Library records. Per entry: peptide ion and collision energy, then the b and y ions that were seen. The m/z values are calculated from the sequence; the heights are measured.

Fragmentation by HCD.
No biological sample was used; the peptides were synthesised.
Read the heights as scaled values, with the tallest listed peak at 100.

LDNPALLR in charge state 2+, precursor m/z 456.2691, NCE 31
175.119:16 (y1);
229.118:39 (b2);
285.192:35 (y5++);
288.203:11 (y2);
342.214:8 (y6++);
343.161:11 (b3);
401.287:11 (y3);
440.214:1 (b4);
472.324:16 (y4);
511.251:2 (b5);
569.377:100 (y5);
683.420:55 (y6);
798.447:40 (y7)

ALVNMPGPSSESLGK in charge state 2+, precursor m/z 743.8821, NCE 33
147.113:1 (y1);
185.128:20 (b2);
204.134:4 (y2);
284.197:8 (b3);
317.218:1 (y3);
398.240:11 (b4);
402.709:2 (y8++);
404.250:3 (y4);
431.219:1 (y9++);
479.746:13 (y10++);
529.280:9 (b5);
533.293:2 (y5);
545.266:4 (y11++);
620.325:2 (y6);
626.333:1 (b6);
707.357:1 (y7);
708.364:1 (y14++);
804.410:8 (y8);
861.431:9 (y9);
958.484:100 (y10);
1089.525:7 (y11);
1203.567:9 (y12);
1302.636:2 (y13)

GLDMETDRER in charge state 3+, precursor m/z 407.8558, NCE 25
171.113:7 (b2);
175.119:3 (y1);
230.635:3 (y3++);
286.140:2 (b3);
304.162:1 (y2);
338.672:2 (y5++);
403.194:4 (y6++);
460.263:1 (y3);
468.714:23 (y7++);
526.227:100 (y8++);
575.290:1 (y4);
676.337:1 (y5);
762.297:1 (b7)

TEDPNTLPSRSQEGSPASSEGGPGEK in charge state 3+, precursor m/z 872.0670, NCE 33
147.113:4 (y1);
231.098:17 (b2);
346.124:18 (b3);
430.230:16 (y4);
487.251:6 (y5);
508.238:14 (y11++);
544.273:14 (y6);
658.268:6 (b6);
673.315:6 (y7);
760.347:9 (y8);
771.352:5 (b7);
830.382:8 (y17++);
847.379:15 (y9);
918.416:9 (y10);
922.424:100 (y19++);
978.966:20 (y20++);
1015.469:29 (y11);
1029.490:17 (y21++);
1086.512:10 (y22++);
1135.038:33 (y23++);
1159.523:7 (y13);
1192.552:9 (y24++)

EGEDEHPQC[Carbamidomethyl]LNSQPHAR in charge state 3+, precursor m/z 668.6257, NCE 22
240.638:18 (y4++);
348.183:17 (y6++);
480.268:100 (y4);
541.696:14 (b9++);
608.326:18 (y5);
654.317:62 (y11++);
655.259:21 (b11++);
695.358:27 (y6);
697.242:22 (b6);
698.775:15 (b12++);
722.847:26 (y12++);
762.805:24 (b13++);
787.368:26 (y13++);
809.401:40 (y7);
937.914:21 (y16++)

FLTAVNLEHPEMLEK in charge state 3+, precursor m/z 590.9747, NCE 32
147.113:24 (y1);
261.160:50 (b2);
276.155:17 (y2);
362.207:9 (b3);
373.691:5 (y6++);
389.239:10 (y3);
442.221:7 (y7++);
506.742:4 (y8++);
520.280:8 (y4);
563.284:12 (y9++);
620.306:43 (y10++);
649.323:6 (y5);
669.840:53 (y11++);
705.358:38 (y12++);
746.375:77 (y6);
755.882:100 (y13++);
812.424:10 (y14++);
883.434:41 (y7);
1012.477:33 (y8);
1125.561:16 (y9);
1239.604:26 (y10);
1338.672:6 (y11)

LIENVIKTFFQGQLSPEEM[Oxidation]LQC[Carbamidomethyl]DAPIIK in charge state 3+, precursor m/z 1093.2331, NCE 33
147.113:36 (y1);
227.175:59 (b2);
260.197:56 (y2);
356.218:17 (b3);
470.261:20 (b4);
470.334:100 (y4);
541.371:40 (y5);
569.329:64 (b5);
656.398:14 (y6);
682.413:22 (b6);
780.376:56 (y13++);
816.428:54 (y7);
823.892:20 (y14++);
911.556:9 (b8);
944.487:32 (y8);
1037.546:14 (b18++);
1057.571:29 (y9);
1204.606:13 (y10);
1462.692:9 (y12);
1518.832:11 (b13);
1559.744:43 (y13);
1582.804:16 (y27++);
1646.776:18 (y14);
1718.948:9 (b15)

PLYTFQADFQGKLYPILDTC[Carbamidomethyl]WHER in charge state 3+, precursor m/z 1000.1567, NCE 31
159.090:5 (immonium W);
175.119:14 (y1);
211.144:70 (b2);
304.162:6 (y2);
374.207:29 (b3);
394.169:4 (y5++);
441.220:4 (y3);
475.255:14 (b4);
622.324:4 (b5);
627.300:10 (y4);
663.817:14 (y10++);
745.348:8 (y11++);
750.382:10 (b6);
755.390:7 (b13++);
787.330:7 (y5);
821.419:7 (b7);
888.378:38 (y6);
1003.405:23 (y7);
1032.012:9 (y16++);
1083.515:4 (b9);
1089.526:5 (y17++);
1116.489:28 (y8);
1125.044:8 (y18++);
1189.073:6 (y19++);
1211.573:4 (b10);
1229.573:10 (y9);
1262.608:11 (y20++);
1313.131:10 (y21++);
1326.626:100 (y10);
1451.205:4 (y23++);
1489.689:31 (y11);
1602.773:14 (y12)